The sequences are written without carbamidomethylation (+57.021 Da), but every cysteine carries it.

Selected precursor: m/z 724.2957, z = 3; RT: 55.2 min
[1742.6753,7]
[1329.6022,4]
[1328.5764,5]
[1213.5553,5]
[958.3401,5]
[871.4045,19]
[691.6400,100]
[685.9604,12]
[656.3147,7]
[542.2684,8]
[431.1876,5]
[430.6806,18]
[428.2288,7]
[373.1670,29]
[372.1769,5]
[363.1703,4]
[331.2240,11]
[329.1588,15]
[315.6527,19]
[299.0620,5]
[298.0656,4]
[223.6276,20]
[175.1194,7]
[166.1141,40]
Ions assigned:
m/z 175.1194: y1 +R
m/z 331.2240: y2 +R
m/z 166.1141: y2 2+
m/z 223.6276: y3 2+ +D
m/z 958.3401: y7
m/z 329.1588: b3 +RGD
m/z 428.2288: b4 +V
m/z 542.2684: b5 +N
m/z 656.3147: b6 +N
m/z 372.1769: b7 2+ +S
m/z 871.4045: b8 +Q
m/z 1213.5553: b11 +VQD
m/z 1328.5764: b12 +D
m/z 315.6527: y5-H3PO4 2+
m/z 373.1670: y6-H3PO4 2+
m/z 430.6806: y7-H3PO4 2+
m/z 363.1703: b7-H2O 2+
m/z 1742.6753: b16-H3PO4
m/z 691.6400: parent-H3PO4 3+
Rank 1: RGDVNNSQVQDDDS[Phospho]DDRR
Probability: 99%
Could also be: none found
PTMs: phosphorylation on S14
Formula: C78H128N31O40P
Calculated mass: 2169.8672 Da
Mass error: -0.9 ppm
Explained intensity: 92%
Cleavages seen: 11 of 17
Protein: Protein CASC3 (casc-3, G5EDE4)
Residues: 107-124
Species: Caenorhabditis elegans

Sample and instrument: Taxonomy: Caenorhabditis elegans. The study asks how C. elegans encodes a learned salt concentration, and seeks neuronal targets of the kinase PKC-1. Neuron-specific proteins were biotinylated by pan-neuronal TurboID and enriched with streptavidin. Total and phosphopeptide profiles were then compared between pkc-1 loss-of-function mutants and worms expressing gain-of-function pkc-1 pan-neuronally, in triplicate. Conditions of this sample: material: whole animals, neuronal proteins labelled by TurboID; genotype: pan-neuronal pkc-1(A160E) gain of function; pan-neuronal TurboID; time: young adult; extract: streptavidin-enriched proteins, phosphopeptides. The digesting enzyme was trypsin. Data were collected with HCD fragmentation on Q Exactive HF.